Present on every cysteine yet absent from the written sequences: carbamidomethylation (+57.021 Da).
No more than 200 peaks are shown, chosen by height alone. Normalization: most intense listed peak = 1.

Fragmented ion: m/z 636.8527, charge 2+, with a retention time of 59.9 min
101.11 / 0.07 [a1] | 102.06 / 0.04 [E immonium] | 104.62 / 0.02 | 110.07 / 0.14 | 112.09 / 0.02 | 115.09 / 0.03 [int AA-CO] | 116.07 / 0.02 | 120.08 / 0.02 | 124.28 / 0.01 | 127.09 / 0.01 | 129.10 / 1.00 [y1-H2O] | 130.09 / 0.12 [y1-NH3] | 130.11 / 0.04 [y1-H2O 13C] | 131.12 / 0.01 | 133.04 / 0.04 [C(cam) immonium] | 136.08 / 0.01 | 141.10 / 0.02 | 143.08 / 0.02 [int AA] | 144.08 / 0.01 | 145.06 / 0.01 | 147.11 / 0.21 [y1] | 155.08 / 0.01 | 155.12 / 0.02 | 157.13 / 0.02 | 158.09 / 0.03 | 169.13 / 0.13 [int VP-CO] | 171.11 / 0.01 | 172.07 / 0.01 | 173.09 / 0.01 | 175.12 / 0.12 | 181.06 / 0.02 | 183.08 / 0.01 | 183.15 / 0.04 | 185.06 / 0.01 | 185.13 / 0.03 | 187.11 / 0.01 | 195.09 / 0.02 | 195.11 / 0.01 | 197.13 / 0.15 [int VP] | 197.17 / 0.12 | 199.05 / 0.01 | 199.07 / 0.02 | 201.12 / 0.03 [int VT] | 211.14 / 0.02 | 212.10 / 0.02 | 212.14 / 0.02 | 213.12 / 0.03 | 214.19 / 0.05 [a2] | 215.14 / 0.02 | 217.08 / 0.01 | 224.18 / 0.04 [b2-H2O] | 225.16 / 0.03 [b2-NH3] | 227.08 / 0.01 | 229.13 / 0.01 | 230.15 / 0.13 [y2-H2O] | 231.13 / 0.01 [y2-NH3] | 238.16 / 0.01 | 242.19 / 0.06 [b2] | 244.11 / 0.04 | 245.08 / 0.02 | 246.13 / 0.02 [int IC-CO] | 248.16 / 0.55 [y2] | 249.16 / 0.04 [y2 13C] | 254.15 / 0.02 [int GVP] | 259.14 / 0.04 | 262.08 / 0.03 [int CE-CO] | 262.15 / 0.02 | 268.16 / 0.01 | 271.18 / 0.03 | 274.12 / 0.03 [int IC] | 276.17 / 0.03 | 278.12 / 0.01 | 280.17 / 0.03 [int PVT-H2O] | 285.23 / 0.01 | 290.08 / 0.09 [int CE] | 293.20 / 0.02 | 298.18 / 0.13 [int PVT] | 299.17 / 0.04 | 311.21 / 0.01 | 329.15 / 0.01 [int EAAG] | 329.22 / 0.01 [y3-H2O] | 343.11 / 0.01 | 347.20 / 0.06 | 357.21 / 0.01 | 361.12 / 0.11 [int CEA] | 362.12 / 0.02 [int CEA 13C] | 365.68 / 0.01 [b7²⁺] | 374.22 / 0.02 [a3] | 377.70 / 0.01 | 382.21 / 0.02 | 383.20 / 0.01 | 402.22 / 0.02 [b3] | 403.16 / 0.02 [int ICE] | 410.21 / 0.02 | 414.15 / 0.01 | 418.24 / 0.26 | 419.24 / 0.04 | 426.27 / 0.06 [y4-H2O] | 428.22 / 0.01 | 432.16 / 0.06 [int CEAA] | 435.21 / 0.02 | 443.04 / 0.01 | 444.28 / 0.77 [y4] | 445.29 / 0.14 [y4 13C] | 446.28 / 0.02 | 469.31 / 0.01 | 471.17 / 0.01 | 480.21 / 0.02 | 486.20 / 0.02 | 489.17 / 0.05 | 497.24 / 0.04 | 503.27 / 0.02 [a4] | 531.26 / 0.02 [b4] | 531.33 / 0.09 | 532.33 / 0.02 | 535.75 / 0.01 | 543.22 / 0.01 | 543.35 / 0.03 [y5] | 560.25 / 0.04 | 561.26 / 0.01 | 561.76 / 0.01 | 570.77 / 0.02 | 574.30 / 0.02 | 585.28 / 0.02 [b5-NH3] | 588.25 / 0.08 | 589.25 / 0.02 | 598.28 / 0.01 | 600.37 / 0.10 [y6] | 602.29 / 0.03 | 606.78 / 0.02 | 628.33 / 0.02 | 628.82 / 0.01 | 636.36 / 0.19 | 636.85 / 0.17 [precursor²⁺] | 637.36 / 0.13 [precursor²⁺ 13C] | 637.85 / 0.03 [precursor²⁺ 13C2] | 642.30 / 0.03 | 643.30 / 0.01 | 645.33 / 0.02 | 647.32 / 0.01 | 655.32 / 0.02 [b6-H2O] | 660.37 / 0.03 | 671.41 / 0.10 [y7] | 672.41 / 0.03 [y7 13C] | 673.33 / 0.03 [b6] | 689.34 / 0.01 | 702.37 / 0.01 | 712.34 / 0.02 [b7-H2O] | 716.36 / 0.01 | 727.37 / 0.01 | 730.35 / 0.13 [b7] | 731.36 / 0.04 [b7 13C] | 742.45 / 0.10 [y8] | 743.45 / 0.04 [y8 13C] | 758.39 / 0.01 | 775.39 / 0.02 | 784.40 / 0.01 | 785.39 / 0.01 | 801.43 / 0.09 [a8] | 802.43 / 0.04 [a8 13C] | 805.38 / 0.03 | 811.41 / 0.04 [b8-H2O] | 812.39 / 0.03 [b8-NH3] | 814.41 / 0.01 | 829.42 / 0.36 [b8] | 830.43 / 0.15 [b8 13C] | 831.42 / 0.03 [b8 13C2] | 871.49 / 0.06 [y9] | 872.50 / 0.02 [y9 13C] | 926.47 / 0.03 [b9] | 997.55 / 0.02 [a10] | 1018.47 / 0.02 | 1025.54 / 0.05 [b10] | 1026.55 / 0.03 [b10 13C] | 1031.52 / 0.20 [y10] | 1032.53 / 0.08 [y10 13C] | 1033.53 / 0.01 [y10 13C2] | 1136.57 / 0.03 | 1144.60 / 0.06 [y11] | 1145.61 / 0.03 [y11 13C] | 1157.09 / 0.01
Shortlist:
1. KICEAAGVPVTK (confidence 99%)
Modifications: only the fixed ones
Molecular formula: C55H97N15O17S
Precursor mass error: +0.1 ppm
Bond coverage: 11 of 11
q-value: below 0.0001
Protein: Small ribosomal subunit protein uS13 (rpsM, Q7WRA0)
Species: Bordetella bronchiseptica
Residues whose order the peaks leave open: none

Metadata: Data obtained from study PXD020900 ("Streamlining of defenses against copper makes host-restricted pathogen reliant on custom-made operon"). Derived from Bordetella bronchiseptica. Proteolysis was carried out with trypsin. Acquisition was done on Q Exactive.